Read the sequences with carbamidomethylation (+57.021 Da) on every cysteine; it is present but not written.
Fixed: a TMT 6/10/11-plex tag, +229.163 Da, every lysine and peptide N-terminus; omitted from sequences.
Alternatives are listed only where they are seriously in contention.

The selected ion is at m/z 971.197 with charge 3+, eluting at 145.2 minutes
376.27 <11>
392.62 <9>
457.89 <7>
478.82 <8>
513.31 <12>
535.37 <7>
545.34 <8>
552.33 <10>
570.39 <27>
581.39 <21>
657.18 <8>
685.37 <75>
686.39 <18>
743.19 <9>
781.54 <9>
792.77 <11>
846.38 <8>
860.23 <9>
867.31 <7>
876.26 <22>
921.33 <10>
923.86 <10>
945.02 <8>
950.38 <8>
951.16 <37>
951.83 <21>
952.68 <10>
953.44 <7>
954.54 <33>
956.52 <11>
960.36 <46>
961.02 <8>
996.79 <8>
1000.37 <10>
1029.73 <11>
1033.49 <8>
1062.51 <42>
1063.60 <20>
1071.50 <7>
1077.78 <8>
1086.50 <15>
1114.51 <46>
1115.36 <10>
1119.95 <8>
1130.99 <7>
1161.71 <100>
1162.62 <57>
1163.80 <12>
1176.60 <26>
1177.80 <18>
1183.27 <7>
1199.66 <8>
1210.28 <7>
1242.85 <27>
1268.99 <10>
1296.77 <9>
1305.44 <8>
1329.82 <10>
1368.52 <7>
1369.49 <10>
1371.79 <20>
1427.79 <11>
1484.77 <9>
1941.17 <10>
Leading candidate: no reliable match
Measured neutral mass: 2910.569 Da

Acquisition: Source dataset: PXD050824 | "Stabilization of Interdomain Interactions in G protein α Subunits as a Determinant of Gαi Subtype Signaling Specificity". The sample was sourced from Homo sapiens. The proteins were cleaved with trypsin. MS instrument: Orbitrap Fusion | fragmentation: CID. Expect fragment mass errors of up to 0.5 m/z.